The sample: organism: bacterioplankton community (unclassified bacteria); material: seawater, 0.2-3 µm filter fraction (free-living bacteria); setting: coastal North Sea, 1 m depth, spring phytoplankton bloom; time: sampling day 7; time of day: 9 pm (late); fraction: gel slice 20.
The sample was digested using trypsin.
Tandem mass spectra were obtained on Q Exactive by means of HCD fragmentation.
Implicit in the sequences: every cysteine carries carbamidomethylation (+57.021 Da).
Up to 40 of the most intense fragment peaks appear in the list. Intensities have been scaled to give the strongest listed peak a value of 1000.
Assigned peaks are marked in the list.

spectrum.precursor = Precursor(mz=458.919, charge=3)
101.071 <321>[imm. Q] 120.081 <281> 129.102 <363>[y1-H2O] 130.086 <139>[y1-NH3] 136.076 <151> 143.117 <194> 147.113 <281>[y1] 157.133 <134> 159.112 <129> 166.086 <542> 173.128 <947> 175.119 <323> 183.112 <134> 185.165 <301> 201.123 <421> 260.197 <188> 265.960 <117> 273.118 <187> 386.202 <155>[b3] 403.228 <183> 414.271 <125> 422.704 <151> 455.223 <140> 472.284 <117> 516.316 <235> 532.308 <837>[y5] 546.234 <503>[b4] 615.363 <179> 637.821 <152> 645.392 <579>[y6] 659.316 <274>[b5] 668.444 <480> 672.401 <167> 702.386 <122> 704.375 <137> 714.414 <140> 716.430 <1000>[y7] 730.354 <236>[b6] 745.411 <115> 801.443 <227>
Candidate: KEQCLALGTQVK, confident, 99%
Chemical formula: C58H103N17O19S; Monoisotopic mass: 1373.7337 Da; Cleavages seen: 6 of 11; Measured neutral mass: 1373.735 Da; Order not shown by the fragments: K1-Q3, G8-V11